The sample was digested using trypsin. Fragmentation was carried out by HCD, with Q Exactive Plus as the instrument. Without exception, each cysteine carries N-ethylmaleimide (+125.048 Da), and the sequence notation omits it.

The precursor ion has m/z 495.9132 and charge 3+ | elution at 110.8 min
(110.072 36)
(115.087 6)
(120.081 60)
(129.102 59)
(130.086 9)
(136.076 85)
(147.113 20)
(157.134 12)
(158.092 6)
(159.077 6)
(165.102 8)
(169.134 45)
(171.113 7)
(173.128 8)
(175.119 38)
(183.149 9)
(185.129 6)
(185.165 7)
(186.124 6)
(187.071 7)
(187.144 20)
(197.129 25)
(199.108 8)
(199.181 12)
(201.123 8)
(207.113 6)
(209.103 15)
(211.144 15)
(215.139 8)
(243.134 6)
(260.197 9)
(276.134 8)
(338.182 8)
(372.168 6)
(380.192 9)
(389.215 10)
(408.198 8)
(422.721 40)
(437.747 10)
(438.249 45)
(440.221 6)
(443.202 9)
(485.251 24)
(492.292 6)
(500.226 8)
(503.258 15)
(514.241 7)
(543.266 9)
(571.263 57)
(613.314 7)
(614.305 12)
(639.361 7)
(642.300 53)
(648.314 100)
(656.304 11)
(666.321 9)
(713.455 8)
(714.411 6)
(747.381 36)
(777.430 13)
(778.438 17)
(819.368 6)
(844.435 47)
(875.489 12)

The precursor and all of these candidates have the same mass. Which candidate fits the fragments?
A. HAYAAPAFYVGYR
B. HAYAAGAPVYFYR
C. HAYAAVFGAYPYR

Answer: B

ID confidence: confident, 99%
Fragment ions:
| m/z | ion |
|---|---|
| 648.314 | y4 |
| 136.076 | imm(Y) |
| 120.081 | imm(F) |
| 571.263 | b6 |
| 642.300 | b7 |
| 844.435 | y6 |
| 169.134 | int. PV-CO |
| 422.721 | y6 2+ |
| 175.119 | y1 |
| 747.381 | y5 |
| 110.072 | imm(H) |
| 197.129 | int. PV |
| 485.251 | y3 |
| 209.103 | b2 |
| 614.305 | a7 |
| 443.202 | b4 |
| 543.266 | a6 |
| 666.321 | y12-NH3 2+ |
| 338.182 | y2 |
| 514.241 | b5 |
| 158.092 | y1-NH3 |
| 372.168 | b3 |